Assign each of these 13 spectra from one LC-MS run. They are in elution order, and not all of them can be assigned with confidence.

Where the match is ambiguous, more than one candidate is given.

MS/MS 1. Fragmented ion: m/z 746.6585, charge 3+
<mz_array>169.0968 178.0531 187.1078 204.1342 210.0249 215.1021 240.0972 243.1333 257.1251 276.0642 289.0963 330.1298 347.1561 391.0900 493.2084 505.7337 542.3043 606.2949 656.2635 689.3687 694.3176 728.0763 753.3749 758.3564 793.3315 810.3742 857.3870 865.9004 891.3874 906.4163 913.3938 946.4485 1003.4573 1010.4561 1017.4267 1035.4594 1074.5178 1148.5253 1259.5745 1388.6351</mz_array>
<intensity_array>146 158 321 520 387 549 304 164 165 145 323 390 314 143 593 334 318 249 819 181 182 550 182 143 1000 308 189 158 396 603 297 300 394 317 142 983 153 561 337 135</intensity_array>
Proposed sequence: VDDC(cam)QSQQQIELHYC(cam)EGK picked at isotope +1 (0.98)
Modifications: carbamidomethylation on C4 and carbamidomethylation on C15
Marked peaks: 793.3315 [y6]; 1035.4594 [y8]; 656.2635 [y5]; 906.4163 [y7]; 493.2084 [y4]; 215.1021 [b2]; 204.1342 [y2]; 330.1298 [b3]; 1259.5745 [y10-NH3]; 289.0963 [internal C(cam)Q]; 187.1078 [a2]; 810.3742 [y13++]; 694.3176 [y11-NH3++]; 257.1251 [internal QQ]; 243.1333 [internal IE]; 865.9004 [y14-NH3++]; 276.0642 [internal DC(cam)]; 391.0900 [internal DDC(cam)]; 758.3564 [y12-NH3++]; 1017.4267 [b16++]

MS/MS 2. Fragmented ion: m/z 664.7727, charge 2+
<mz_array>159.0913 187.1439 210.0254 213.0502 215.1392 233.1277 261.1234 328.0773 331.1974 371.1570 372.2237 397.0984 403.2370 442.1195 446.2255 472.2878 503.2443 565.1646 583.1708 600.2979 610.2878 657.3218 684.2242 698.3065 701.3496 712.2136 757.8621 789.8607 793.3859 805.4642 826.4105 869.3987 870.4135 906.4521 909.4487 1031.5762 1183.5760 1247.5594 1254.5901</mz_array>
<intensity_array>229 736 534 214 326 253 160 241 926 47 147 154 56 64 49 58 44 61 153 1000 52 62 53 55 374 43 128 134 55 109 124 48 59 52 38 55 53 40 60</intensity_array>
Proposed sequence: DN(-nh3)DNWTPGDPSK (0.70)
Marked peaks: 600.2979 [y6]; 331.1974 [y3]; 701.3496 [y7]; 328.0773 [b3]; 159.0913 [imm W]; 213.0502 [b2]; 442.1195 [b4]; 446.2255 [y4]; 371.1570 [internal TPGD]; 503.2443 [y5]; 712.2136 [b6-NH3]

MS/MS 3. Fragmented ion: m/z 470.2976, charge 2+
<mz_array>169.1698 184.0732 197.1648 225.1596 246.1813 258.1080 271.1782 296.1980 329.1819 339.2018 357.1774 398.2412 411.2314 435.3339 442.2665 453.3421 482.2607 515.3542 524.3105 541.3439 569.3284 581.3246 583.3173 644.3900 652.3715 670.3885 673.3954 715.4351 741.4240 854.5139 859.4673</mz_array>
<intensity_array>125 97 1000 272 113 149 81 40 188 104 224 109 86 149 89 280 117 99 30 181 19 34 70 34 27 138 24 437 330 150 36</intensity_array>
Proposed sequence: (+26)-VVAEGVLVK (0.85)
Modifications: an acetaldehyde adduct on the N-terminus
Marked peaks: 197.1648 [a2]; 715.4351 [y7]; 225.1596 [b2]; 357.1774 [internal VAEG]; 258.1080 [internal AEG]; 482.2607 [b5]; 246.1813 [y2]; 515.3542 [y5]; 296.1980 [b3]; 581.3246 [b6]

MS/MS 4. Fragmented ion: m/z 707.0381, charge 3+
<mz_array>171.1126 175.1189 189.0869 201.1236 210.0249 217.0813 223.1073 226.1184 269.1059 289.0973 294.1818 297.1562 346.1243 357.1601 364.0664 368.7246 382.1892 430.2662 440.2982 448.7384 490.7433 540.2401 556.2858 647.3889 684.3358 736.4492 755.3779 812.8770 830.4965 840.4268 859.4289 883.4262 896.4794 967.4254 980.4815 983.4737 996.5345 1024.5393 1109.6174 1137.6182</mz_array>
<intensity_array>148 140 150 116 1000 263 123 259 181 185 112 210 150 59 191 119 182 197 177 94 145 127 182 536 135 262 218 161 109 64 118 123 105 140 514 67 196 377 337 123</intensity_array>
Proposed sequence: GLIRPAQC(cam)QIPQAAGDFFK picked at isotope +2 (0.99)
Modifications: carbamidomethylation on C8
Marked peaks: 980.4815 [y9]; 1024.5393 [b9]; 736.4492 [b7]; 755.3779 [y7]; 297.1562 [internal PAQ]; 996.5345 [a9]; 556.2858 [y4]; 440.2982 [b4]; 171.1126 [b2]; 490.7433 [y9++]; 684.3358 [y6]; 540.2401 [internal PQAAGD]; 1137.6182 [b10]; 883.4262 [y8]; 368.7246 [b7++]; 294.1818 [y2]; 896.4794 [b8]; 448.7384 [b8++]

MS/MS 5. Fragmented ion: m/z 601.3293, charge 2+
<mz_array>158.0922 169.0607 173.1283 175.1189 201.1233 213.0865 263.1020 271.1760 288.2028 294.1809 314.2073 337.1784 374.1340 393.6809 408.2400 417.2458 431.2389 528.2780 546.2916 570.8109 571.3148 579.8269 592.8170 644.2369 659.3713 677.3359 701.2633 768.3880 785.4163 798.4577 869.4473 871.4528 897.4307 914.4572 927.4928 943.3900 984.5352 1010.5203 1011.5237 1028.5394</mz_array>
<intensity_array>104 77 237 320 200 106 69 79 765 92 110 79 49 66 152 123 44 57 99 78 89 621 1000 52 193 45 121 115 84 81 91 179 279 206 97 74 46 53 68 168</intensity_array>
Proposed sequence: RAN(deam)SLLEELR (0.65); or LEREKEEIR (0.25)
Marked peaks (top candidate): 592.8170 [precursor-NH3++]; 288.2028 [y2]; 175.1189 [y1]; 897.4307 [b8-NH3]; 173.1283 [internal SL-CO]; 914.4572 [b8]; 201.1233 [internal SL]; 659.3713 [y5]; 417.2458 [y3]; 768.3880 [b7-NH3]; 314.2073 [internal SLL]; 158.0922 [y1-NH3]; 546.2916 [y4]; 785.4163 [b7]; 271.1760 [y2-NH3]; 528.2780 [y4-H2O]; 1010.5203 [b9-NH3]

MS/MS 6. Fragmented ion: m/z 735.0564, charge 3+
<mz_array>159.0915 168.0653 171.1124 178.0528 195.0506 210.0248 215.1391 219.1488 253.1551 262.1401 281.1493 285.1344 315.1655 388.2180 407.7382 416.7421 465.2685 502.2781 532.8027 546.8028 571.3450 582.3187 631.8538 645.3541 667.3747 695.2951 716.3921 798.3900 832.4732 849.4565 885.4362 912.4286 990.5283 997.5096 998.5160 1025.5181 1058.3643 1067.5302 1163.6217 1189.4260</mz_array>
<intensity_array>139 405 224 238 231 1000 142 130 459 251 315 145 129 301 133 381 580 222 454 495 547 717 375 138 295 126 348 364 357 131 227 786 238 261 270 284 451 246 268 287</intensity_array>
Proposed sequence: RLPHLTNPYAVAMTSYALAN (0.85)
Modifications: none
Marked peaks: 582.3187 [b10++]; 465.2685 [b8++]; 546.8028 [b9++]; 416.7421 [b7++]; 631.8538 [b11++]; 832.4732 [b7]; 388.2180 [y4]; 667.3747 [b12++]; 1163.6217 [b10]; 407.7382 [b7-H2O++]

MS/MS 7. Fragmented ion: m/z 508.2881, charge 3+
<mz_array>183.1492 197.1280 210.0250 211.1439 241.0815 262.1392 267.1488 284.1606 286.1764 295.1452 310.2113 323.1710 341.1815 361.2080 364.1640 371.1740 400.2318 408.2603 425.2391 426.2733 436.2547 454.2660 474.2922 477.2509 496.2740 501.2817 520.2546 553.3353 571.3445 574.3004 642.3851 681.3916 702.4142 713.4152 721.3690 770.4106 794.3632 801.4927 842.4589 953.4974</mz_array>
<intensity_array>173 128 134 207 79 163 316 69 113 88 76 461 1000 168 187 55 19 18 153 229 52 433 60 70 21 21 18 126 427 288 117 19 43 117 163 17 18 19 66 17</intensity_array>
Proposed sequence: (+26)-IGSGLVQEAAPLVDK (0.90)
Modifications: an acetaldehyde adduct on the N-terminus
Marked peaks: 341.1815 [b4]; 323.1710 [b4-H2O]; 454.2660 [b5]; 571.3445 [y5]; 426.2733 [a5]; 211.1439 [internal PL]; 183.1492 [internal PL-CO]; 361.2080 [y3]; 262.1392 [y2]; 425.2391 [internal PLVD]; 197.1280 [b2]; 553.3353 [b6]; 642.3851 [y6]; 713.4152 [y7]; 286.1764 [y5++]; 310.2113 [internal PLV]; 477.2509 [y9-NH3++]; 284.1606 [b3]; 842.4589 [y8]; 474.2922 [y4]; 436.2547 [b5-H2O]; 681.3916 [b7]; 953.4974 [y9-NH3]

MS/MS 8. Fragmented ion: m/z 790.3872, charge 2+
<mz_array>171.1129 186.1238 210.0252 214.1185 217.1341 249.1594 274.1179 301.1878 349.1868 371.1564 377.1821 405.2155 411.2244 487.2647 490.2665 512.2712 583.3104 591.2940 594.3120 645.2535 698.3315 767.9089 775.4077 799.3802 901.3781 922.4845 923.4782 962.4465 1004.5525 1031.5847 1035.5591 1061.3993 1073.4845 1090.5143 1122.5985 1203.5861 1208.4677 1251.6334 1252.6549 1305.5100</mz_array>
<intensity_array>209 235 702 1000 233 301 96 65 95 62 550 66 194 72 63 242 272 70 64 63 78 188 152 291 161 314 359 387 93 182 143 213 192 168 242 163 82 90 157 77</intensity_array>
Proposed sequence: (carb)-AVYLQYTDATYTK (0.85)
Modifications: carbamylation on the N-terminus
Marked peaks: 214.1185 [b2]; 377.1821 [b3]; 962.4465 [y8]; 799.3802 [y7]; 583.3104 [y5]; 512.2712 [y4]; 186.1238 [a2]; 411.2244 [y3]; 1073.4845 [y9-NH3]; 1090.5143 [y9]; 1203.5861 [y10]; 349.1868 [a3]; 698.3315 [y6]; 405.2155 [internal YLQ]; 490.2665 [b4]

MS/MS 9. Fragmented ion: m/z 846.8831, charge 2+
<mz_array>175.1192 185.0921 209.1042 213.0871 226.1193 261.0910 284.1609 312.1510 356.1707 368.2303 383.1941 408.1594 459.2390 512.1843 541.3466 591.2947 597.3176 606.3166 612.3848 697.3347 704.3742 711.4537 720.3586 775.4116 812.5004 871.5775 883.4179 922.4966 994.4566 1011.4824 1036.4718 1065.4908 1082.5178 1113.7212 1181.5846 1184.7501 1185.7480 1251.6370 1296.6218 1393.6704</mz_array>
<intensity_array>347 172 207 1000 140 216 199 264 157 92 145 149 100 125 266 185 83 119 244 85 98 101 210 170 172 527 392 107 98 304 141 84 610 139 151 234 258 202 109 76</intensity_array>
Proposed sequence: no peptide assigned

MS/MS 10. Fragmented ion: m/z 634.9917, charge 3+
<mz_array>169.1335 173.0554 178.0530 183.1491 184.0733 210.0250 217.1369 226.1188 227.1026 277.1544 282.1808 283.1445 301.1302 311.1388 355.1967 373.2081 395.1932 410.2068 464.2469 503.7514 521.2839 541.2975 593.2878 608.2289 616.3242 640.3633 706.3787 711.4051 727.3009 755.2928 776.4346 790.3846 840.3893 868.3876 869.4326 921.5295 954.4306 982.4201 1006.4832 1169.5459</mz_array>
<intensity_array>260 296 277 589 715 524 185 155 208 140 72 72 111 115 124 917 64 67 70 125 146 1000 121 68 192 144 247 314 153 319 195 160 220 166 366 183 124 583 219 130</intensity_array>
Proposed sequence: DGAGDVAFINPLAVPAPEK and a sodium ion in place of a proton (+21.982 Da), position not fixed by the fragments (0.90)
Marked peaks: 541.2975 [y5]; 373.2081 [y3]; 982.4201 [b10]; 755.2928 [b8]; 711.4051 [y7]; 173.0554 [b2]; 840.3893 [a9]; 227.1026 [internal PE]; 921.5295 [y9]; 868.3876 [b9]; 727.3009 [a8]; 640.3633 [y6]; 954.4306 [a10]; 355.1967 [y3-H2O]; 282.1808 [internal PLA]; 608.2289 [b7]; 395.1932 [internal PAPE]

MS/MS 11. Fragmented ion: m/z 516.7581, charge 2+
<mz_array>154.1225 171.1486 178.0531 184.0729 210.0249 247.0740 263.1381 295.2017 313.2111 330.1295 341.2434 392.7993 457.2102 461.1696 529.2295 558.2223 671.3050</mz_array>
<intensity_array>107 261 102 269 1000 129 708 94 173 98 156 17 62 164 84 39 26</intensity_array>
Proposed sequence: MDVDVPLPF (0.80)
Marked peaks: 263.1381 [y2]; 461.1696 [b4]; 247.0740 [b2]; 330.1295 [internal DVD]

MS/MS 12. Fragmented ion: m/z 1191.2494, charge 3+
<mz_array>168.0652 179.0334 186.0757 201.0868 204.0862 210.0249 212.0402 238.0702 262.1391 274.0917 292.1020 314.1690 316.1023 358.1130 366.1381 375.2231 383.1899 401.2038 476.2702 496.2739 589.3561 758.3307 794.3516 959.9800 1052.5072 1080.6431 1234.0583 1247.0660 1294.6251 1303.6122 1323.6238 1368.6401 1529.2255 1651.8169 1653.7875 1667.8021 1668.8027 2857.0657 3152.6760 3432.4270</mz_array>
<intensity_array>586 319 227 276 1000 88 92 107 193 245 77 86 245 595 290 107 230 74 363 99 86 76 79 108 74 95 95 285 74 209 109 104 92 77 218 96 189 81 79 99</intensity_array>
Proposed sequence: AELSLLGSHGDQDNTLHLN(deam)SMEELMMLLTLDK picked at isotope +2 (0.75); or AELSLLGSHGDQDN(deam)TLHLNSMEELMMLLTLDK picked at isotope +2 (0.15)
Marked peaks (top candidate): 476.2702 [y4]; 1247.0660 [b23++]; 201.0868 [b2]; 383.1899 [b4-H2O]; 1303.6122 [b24++]; 262.1391 [y2]; 1668.8027 [y14]; 1323.6238 [b13]; 959.9800 [y16++]; 375.2231 [y3]; 496.2739 [b5-H2O]; 314.1690 [b3]; 589.3561 [y5]; 1651.8169 [b16]; 1052.5072 [b20++]; 1294.6251 [b24-H2O++]; 401.2038 [b4]

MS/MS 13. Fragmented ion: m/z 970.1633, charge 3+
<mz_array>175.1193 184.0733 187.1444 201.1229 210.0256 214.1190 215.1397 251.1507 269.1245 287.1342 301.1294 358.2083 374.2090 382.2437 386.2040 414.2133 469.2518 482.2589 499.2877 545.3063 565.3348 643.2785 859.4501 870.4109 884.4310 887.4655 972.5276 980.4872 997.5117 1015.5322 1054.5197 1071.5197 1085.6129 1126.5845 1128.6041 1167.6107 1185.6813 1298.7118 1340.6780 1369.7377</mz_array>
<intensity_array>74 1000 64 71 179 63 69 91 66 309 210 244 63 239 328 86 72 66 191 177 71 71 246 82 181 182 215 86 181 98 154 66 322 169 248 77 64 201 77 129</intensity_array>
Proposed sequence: ATNVLSDTTVAAMTYAGILQDQVYHIL (0.90)
Modifications: none
Marked peaks: 386.2040 [b4]; 287.1342 [b3]; 1128.6041 [y9]; 358.2083 [a4]; 382.2437 [y3]; 1298.7118 [y11]; 499.2877 [b5]; 887.4655 [y7]; 997.5117 [y8-H2O]; 545.3063 [y4]; 1126.5845 [b12-H2O]; 1369.7377 [y12]; 1015.5322 [y8]; 414.2133 [internal YHI]; 482.2589 [b5-NH3]; 269.1245 [b3-H2O]

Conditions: Organism of origin: Salmo salar. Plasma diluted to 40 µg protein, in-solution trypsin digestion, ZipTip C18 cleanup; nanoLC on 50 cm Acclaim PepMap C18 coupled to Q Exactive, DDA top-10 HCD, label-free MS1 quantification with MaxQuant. Sample conditions: material: blood plasma. Protein digestion was performed with trypsin. The mass spectrometer used for acquisition was Q Exactive.